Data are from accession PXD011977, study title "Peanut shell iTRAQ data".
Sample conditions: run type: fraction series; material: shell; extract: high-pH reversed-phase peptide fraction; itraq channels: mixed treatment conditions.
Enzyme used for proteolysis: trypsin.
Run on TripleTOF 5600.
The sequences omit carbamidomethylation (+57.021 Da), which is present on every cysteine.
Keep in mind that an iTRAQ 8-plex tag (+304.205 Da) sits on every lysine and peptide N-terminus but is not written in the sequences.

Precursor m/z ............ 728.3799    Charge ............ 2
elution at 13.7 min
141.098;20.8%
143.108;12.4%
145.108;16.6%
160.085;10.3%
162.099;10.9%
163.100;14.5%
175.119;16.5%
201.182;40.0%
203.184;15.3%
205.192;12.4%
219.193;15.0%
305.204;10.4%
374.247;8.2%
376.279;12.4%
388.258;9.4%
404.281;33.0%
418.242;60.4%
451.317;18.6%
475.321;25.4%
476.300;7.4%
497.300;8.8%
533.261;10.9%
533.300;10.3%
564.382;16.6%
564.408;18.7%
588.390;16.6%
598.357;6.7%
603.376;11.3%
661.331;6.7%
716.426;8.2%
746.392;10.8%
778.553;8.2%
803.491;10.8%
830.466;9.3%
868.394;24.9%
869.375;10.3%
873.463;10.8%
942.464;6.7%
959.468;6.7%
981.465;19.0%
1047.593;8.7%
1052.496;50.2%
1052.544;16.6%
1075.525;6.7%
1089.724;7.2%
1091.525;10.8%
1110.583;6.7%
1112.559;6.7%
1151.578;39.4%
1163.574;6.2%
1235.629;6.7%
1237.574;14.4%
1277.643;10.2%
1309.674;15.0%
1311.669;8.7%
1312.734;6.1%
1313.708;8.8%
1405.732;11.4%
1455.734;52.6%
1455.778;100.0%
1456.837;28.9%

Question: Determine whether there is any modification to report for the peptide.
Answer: The answer is no.

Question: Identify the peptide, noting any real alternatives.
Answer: VAIGYDDGSVR
P(correct): 0.99
Close rivals: nothing close

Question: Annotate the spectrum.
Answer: 175.119: y1 +R, 418.242: y4 +GSV, 533.261: y5 +D, 868.394: y8 +GYD, 981.465: y9 +I, 1052.496: y10 +A, 404.281: b1 +V, 475.321: b2 +A, 376.279: a1, 1455.778: p

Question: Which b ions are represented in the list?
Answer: b1 and b2.

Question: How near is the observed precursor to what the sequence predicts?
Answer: Error -15.1 ppm vs. calculated m/z 728.3909.

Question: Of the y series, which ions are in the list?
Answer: y1, y4, y5, y8, y9 and y10.

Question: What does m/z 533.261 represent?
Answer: Identity of m/z 533.261: y5 - the last 5 residues (DGSVR), charge 1+.